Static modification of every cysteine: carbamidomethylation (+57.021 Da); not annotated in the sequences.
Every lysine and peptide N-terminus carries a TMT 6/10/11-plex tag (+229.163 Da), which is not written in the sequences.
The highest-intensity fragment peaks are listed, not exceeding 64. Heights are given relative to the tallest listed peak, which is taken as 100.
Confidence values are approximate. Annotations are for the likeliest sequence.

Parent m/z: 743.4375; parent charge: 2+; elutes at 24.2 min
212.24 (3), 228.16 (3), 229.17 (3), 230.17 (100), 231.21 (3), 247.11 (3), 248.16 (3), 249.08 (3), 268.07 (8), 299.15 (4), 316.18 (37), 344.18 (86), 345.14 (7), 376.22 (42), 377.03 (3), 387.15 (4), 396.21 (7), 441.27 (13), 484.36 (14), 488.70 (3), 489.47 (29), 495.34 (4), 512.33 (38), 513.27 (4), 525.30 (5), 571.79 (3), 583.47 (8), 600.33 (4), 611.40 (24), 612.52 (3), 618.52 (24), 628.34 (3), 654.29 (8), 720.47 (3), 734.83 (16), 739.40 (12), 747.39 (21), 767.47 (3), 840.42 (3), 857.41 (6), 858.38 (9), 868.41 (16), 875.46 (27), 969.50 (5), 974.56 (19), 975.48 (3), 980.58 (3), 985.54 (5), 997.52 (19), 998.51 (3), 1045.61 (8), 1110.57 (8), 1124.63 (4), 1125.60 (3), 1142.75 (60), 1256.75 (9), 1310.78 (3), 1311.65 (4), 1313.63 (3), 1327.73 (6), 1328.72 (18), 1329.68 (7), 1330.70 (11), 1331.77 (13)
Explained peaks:
b1	344.18
y8	1142.75
y1	376.22
b3	512.33
a1	316.18
y2	489.47
y5	875.46
b4	611.40
y3	618.52
y4	747.39
b7	997.52
y6	974.56
b6	868.41
a3	484.36
b2	441.27
b5	739.40
y5-NH3	858.38
a4	583.47
y7	1045.61
b8	1110.57
y5-H2O	857.41
a7	969.50
y3-H2O	600.33
y8-H2O	1124.63
b3 isotope	513.27
b3-NH3	495.34
y8^2	571.79
b7 isotope	998.51
y6 isotope	975.48
y1 isotope	377.03
b4 isotope	612.52
b7-NH3	980.58
Ranked matches: {"NPAVQEEIK": "99%"}
Modified residues: only the fixed ones
Formula: C60[13C]8H114N14[15N]2O20
Theoretical neutral mass: 1484.8604 Da
Mass error: +0.0 ppm
Bond coverage: 8 of 8
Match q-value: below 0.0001
Order not fixed by the main ion series: none

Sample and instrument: Sample source (organism): Mus musculus. The digest was prepared with trypsin. Note that the instrument was Orbitrap Eclipse. MS2 resolution: low (0.5 m/z tolerance).